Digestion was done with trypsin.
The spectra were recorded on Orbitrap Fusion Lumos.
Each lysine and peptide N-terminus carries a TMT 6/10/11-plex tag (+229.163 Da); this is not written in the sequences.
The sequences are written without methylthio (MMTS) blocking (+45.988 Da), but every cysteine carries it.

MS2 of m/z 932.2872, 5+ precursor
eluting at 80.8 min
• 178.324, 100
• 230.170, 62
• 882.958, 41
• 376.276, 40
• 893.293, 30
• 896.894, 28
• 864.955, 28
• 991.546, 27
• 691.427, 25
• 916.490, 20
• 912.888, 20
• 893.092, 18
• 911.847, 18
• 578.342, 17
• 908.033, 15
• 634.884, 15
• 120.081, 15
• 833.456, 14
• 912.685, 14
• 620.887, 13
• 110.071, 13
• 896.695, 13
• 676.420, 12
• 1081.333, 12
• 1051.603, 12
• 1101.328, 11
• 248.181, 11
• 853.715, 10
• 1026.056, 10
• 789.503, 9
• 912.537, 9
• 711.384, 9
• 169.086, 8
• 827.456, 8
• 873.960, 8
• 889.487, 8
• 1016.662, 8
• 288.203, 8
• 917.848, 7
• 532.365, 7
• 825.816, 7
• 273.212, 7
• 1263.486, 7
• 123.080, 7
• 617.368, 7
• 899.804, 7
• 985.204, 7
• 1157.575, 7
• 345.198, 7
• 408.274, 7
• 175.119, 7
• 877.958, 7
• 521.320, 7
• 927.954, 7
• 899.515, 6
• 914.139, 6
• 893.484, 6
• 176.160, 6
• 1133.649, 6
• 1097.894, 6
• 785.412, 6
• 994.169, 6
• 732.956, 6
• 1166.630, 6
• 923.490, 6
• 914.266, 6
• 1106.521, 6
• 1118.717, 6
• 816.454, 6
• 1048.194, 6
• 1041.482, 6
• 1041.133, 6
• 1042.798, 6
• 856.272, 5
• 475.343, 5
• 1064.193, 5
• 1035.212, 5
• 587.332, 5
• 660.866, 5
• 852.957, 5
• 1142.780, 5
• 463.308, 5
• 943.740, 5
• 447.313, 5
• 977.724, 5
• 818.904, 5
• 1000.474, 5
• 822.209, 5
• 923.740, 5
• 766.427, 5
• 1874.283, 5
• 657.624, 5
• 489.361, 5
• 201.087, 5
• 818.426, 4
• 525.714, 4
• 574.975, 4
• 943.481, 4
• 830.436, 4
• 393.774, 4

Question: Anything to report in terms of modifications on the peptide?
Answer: Yep: phosphorylation on S11 and phosphorylation on S16.

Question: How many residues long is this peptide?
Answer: Residues: 30.

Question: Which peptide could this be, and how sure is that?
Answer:
1. DLKPENILCES[Phospho]PEKVS[Phospho]PVKICDFDLGSGVK - 0.99

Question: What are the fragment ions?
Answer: 120.081 = Imm-F, 230.170 = whole tag, 345.198 = b1, 376.276 = y1, 408.274 = b3^2, 475.343 = y2, 521.320 = b5^2, 532.365 = y3, 578.342 = b6^2, 634.884 = b7^2, 676.420 = y5, 691.427 = b8^2, 789.503 = y6, 864.955 = b11-H3PO4^2, 893.484 = y12^2, 912.685 = parent-H3PO4^5, 912.888 = parent-H3PO4^5 isotope, 991.546 = y14^2, 1026.056 = y15-H3PO4^2, 1051.603 = y8, 1166.630 = y9

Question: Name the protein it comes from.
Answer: MAP kinase-interacting serine/threonine-protein kinase 1 (Mknk1, O08605), residues 170 to 199.